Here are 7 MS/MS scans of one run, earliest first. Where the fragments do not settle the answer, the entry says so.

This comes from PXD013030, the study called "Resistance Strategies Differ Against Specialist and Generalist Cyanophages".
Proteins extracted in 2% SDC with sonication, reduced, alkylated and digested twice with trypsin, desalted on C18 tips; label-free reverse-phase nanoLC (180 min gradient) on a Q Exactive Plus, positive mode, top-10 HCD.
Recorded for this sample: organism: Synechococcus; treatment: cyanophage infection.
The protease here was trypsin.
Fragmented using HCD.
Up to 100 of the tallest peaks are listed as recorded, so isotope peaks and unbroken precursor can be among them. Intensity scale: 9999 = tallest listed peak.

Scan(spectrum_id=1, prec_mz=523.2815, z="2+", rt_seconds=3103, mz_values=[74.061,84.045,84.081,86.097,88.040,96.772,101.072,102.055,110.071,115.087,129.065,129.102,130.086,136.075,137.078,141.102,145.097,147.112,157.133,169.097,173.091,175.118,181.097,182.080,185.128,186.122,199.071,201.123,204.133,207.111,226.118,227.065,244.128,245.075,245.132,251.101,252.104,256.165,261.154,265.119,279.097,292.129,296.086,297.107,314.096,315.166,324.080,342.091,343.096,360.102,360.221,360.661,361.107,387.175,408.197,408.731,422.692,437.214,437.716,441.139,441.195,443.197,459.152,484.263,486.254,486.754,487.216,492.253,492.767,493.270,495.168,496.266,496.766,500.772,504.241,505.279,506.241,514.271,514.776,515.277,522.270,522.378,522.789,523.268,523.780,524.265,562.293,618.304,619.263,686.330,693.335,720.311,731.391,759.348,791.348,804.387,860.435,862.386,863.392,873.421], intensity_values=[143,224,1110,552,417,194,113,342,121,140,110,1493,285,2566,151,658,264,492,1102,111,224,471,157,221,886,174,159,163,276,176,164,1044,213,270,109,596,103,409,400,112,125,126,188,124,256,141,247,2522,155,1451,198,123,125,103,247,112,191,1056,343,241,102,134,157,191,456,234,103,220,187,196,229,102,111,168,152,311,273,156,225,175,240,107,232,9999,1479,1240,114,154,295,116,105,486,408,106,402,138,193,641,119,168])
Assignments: y(1) +K at 147.112; y(2) +G at 204.133; y(3) +G at 261.154; y(4) +V at 360.221; y(6) +EE at 618.304; y(7) +I at 731.391; y(8) +E at 860.435; b(2) +K[Carbamidomethyl]E at 315.166; b(5) +IEE at 686.330; y(1)-H2O at 129.102; y(1)-NH3 at 130.086; y(2)-H2O at 186.122; y(3)-NH3 at 244.128; parent-H2O++ at 514.271; immonium E-H2O at 84.045; immonium K-NH3 at 84.081; immonium L/I at 86.097; immonium E at 102.055
Interpretation: K[Carbamidomethyl]EIEEVGGK 30% or [Carbamidomethyl]-KEIEEVGGK 10%
The doubt is over which residue is modified.

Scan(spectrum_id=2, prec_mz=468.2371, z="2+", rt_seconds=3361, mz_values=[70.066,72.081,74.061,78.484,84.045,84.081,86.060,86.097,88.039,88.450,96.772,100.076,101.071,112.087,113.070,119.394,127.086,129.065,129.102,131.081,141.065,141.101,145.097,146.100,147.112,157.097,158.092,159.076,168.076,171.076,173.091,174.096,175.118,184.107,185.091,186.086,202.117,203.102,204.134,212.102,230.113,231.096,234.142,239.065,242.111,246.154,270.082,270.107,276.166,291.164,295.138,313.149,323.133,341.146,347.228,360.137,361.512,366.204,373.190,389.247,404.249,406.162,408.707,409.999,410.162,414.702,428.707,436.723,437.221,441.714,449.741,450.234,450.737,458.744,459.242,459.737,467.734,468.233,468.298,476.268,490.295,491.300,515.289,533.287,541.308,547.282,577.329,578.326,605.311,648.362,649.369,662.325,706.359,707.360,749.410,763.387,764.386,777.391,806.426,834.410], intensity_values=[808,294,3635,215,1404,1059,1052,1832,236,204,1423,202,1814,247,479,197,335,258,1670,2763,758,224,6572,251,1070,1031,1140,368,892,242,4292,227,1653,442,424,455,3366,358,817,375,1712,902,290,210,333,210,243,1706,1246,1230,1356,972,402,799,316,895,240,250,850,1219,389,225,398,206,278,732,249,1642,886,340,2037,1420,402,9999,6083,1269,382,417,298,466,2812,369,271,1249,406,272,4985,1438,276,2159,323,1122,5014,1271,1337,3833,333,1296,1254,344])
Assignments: y(1) +K at 147.112; y(2) +S at 234.142; y(3) +L at 347.228; y(4) +E at 476.268; y(5) +E at 605.311; y(6) +T at 706.359; y(7) +A at 777.391; b(1) +[Carbamidomethyl]-T at 159.076; b(2) +A at 230.113; y(1)-H2O at 129.102; b(2)-H2O at 212.102; b(3)-H2O at 313.149; a(1) at 131.081; a(2) at 202.117; parent++ at 468.233; immonium T at 74.061; immonium E-H2O at 84.045; immonium K-NH3 at 84.081; immonium L/I at 86.097; y(6) isotope at 707.360
Interpretation: [Carbamidomethyl]-TATEELSK 75%

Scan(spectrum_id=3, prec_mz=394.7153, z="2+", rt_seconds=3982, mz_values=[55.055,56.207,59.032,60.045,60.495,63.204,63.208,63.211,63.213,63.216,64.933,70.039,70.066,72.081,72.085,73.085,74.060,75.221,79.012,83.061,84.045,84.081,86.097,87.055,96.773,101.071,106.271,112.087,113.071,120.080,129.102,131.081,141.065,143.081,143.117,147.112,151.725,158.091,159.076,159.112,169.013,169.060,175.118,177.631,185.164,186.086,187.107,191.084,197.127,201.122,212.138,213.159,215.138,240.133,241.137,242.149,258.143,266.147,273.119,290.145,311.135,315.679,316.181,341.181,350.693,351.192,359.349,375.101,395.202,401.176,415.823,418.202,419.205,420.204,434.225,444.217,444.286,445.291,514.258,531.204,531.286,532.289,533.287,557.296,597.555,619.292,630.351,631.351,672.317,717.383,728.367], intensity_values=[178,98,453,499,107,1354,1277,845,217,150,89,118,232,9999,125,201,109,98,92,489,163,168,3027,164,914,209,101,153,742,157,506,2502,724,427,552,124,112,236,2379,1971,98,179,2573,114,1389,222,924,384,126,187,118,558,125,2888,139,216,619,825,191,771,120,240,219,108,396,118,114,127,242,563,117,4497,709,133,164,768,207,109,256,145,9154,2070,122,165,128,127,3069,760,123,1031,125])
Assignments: y(1) +R at 175.118; y(2) +D at 290.145; y(3) +Q at 418.202; y(4) +L at 531.286; y(4)++ at 266.147; y(5) +V at 630.351; y(5)++ at 315.679; y(6) +S at 717.383; b(2) +AS at 159.076; b(3) +V at 258.143; y(1)-NH3 at 158.091; y(2)-NH3 at 273.119; y(3)-NH3 at 401.176; y(4)-NH3 at 514.258; b(2)-H2O at 141.065; b(3)-H2O at 240.133; a(2) at 131.081; int. SV-CO at 159.112; int. VL-CO at 185.164; int. SV at 187.107; int. VL at 213.159; int. LQ at 242.149; immonium S at 60.045; immonium V at 72.081; immonium Q-NH3 at 84.045; immonium L/I at 86.097; immonium Q at 101.071; immonium R-NH3 at 112.087; immonium V isotope at 73.085; b(3)-H2O isotope at 241.137; y(3) isotope at 419.205; y(3) 2nd isotope at 420.204; y(4) isotope at 532.289; y(5) isotope at 631.351
Interpretation: ASVLQDR 99%
Calculated monoisotopic mass: 787.4188 Da

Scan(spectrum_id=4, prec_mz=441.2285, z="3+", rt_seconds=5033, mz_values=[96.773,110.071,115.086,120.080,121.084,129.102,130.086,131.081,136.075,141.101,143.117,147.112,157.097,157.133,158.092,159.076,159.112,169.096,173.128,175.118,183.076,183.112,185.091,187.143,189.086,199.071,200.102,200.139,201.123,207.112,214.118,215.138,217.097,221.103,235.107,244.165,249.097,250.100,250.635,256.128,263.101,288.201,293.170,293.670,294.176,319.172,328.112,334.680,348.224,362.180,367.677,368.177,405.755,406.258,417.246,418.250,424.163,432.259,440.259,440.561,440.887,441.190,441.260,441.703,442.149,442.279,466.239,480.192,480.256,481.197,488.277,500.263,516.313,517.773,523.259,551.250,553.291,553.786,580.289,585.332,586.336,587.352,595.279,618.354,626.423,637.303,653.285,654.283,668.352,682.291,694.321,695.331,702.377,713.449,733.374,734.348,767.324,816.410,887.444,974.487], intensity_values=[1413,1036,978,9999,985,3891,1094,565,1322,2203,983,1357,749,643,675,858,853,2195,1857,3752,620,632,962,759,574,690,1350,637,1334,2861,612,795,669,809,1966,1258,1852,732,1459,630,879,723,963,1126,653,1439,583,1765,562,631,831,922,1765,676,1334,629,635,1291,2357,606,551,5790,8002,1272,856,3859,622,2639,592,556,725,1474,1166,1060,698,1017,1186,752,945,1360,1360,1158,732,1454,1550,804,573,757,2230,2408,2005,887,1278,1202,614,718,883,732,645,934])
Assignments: y(1) +K at 147.112; y(2) +P at 244.165; y(6) at 702.377; y(7) +N at 816.410; y(8) +A at 887.444; y(9) +S at 974.487; b(2) +IS at 201.123; b(7) at 734.348; y(1)-H2O at 129.102; y(1)-NH3 at 130.086; y(4)-NH3 at 500.263; y(4)-NH3++ at 250.635; b(2)-H2O at 183.112; a(2) at 173.128; immonium F at 120.080; immonium F isotope at 121.084
Interpretation: ISFSANNASK[Carboxymethyl]PK 70%

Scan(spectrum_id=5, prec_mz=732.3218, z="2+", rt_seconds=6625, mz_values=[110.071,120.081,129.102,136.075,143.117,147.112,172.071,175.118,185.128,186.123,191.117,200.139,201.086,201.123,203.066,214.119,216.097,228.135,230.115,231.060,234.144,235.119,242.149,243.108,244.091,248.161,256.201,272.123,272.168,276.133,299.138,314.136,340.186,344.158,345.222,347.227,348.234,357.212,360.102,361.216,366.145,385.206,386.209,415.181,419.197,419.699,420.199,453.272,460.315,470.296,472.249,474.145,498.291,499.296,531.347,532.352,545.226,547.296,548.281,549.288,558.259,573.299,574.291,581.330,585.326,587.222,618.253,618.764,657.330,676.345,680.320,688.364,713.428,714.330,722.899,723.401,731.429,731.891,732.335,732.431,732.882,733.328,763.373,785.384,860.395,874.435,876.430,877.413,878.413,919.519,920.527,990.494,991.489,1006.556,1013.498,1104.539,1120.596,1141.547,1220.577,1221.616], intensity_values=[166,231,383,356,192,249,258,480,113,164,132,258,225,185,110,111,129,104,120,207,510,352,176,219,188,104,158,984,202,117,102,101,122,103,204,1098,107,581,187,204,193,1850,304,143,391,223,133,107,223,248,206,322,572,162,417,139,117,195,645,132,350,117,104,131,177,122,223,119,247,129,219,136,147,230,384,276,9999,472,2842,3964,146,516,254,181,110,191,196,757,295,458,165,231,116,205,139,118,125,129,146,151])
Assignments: y(1) +R at 175.118; y(4) +PFQ[Deamidated] at 548.281; y(5) +Q at 676.345; y(6) +S at 763.373; y(7) +N at 877.413; y(8) +I at 990.494; y(9) +N at 1104.539; b(2) +DD at 231.060; b(3) +E at 360.102; b(4) +N at 474.145; a(2) at 203.066; immonium F at 120.081; y(4) isotope at 549.288; y(7) isotope at 878.413; y(8) isotope at 991.489
Interpretation: DDENINSQPFQ[Deamidated]R 80% or DDENINSQ[Deamidated]PFQR 15%
The doubt is over which residue is modified.

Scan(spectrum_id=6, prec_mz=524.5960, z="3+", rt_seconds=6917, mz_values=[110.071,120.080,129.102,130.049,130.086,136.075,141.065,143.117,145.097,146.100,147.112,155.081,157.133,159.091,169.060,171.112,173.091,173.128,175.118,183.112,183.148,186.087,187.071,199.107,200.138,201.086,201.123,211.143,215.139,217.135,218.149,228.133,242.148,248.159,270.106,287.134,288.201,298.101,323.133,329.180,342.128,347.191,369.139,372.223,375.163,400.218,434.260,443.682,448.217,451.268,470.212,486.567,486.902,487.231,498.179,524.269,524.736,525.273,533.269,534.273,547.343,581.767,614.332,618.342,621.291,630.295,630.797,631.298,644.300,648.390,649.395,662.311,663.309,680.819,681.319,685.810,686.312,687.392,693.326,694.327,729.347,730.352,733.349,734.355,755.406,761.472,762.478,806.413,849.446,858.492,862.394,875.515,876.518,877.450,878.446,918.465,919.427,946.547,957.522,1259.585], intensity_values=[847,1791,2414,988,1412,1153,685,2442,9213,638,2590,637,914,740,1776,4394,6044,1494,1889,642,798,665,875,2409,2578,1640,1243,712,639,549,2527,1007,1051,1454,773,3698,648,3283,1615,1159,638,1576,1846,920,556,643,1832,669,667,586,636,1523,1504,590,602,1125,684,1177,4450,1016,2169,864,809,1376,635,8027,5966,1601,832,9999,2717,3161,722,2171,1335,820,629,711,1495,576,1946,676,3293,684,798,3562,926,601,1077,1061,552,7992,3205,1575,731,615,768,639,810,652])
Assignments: y(1) +K at 147.112; y(3) +AE at 347.191; y(6) +SIA at 618.342; y(7) +H at 755.406; y(8) +Y at 918.465; y(10)++ +DE at 581.767; y(11) +P at 1259.585; y(11)++ at 630.295; y(12)++ +T at 680.819; y(13)++ +P at 729.347; y(13)+++ at 486.567; b(2) +IP at 211.143; y(1)-H2O at 129.102; y(1)-NH3 at 130.086; y(3)-H2O at 329.180; y(4)-H2O at 400.218; y(11)-H2O++ at 621.291; a(2) at 183.148; immonium H at 110.071; immonium Y at 136.075; y(13)+++ isotope at 486.902; y(11)++ isotope at 630.797; y(11)++ 2nd isotope at 631.298; y(12)++ isotope at 681.319
Interpretation: IPTPDEYHSIAAEK as its M+1 isotope 95%
Calculated monoisotopic mass: 1569.7675 Da

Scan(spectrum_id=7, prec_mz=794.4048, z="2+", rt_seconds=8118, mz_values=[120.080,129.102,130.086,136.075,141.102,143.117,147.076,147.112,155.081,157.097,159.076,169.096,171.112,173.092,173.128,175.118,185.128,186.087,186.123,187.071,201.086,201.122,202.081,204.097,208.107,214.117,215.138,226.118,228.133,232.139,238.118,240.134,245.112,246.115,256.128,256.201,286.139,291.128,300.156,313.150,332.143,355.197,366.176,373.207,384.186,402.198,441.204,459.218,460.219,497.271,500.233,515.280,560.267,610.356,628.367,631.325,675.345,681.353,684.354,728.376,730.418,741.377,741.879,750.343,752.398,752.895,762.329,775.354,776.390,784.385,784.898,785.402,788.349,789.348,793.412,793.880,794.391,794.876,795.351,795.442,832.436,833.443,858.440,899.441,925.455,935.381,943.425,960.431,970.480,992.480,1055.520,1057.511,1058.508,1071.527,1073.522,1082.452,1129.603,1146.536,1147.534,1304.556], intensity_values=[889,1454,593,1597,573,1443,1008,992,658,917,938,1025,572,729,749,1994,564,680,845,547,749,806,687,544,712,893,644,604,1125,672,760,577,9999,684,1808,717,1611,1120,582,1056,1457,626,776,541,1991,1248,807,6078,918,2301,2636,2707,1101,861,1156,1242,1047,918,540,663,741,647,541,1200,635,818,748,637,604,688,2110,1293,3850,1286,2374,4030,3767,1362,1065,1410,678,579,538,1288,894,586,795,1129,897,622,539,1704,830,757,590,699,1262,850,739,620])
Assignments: y(2) +GA at 147.076; y(3) +G at 204.097; y(4) +S at 291.128; y(6) +PA at 459.218; y(7) +T at 560.267; y(9) +TN at 775.354; y(11) +GQ at 960.431; y(12) +I at 1073.522; b(2) +SA at 159.076; b(5) +ATA at 402.198; b(6) +L at 515.280; b(7) +I at 628.367; y(3)-H2O at 186.087; y(6)-H2O at 441.204; y(12)-H2O at 1055.520; b(4)-H2O at 313.150; b(5)-H2O at 384.186; b(6)-H2O at 497.271; b(7)-H2O at 610.356; int. SGG at 202.081; int. PAS-H2O at 238.118; int. PAS at 256.128; y(6) isotope at 460.219
Interpretation: SAATALIGQTNTPASGGA 99%
Calculated monoisotopic mass: 1586.7900 Da